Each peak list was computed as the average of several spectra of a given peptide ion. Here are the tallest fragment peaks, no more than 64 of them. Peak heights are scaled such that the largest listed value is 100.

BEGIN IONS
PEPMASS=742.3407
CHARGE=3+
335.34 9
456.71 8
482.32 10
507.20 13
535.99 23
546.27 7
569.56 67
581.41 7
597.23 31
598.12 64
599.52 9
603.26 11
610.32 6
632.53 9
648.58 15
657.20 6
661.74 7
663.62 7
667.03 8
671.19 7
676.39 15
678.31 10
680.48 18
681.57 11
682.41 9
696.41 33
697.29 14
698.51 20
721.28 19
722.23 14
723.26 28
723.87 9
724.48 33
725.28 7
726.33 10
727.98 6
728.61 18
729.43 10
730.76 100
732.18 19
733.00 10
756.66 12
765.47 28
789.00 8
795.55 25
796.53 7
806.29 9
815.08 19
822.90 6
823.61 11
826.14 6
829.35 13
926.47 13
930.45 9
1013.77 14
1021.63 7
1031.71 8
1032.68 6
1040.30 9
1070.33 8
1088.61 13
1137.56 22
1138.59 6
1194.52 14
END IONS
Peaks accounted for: y2 at 335.34, y3 at 482.32, y4 at 597.23, y5 at 696.41, y6 at 795.55, y7 at 926.47, y9 at 1137.56, y9(2+) at 569.56, y10 at 1194.52, y10(2+) at 598.12, y11(2+) at 648.58, b7 at 829.35, b8 at 930.45, b9 at 1031.71, b10 at 1088.61, b14(2+) at 765.47, b15(2+) at 815.08, y5-H2O at 678.31, b10-H2O(2+) at 535.99, y13(2+) or b14-H2O(2+) at 756.66, y5 M+1 at 697.29, y6 M+1 at 796.53, y9 M+1 at 1138.59
Peptide: [+42.0106]-IWAFGPDTTGPNMVVDM[+15.9949]C[+57.0215]K[+28.0313]
ID confidence: 98%
Molecular formula: C98H149N23O30S3
Share of listed intensity explained: 46%
Bonds covered: 10 of 18
Residues whose order the peaks leave open: I1-D7, P11-N12, C18-K19

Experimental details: The sample analysed here came from Arabidopsis thaliana. Fragmentation was carried out by CID. Fragment masses are of low resolution, good to about 0.5 m/z.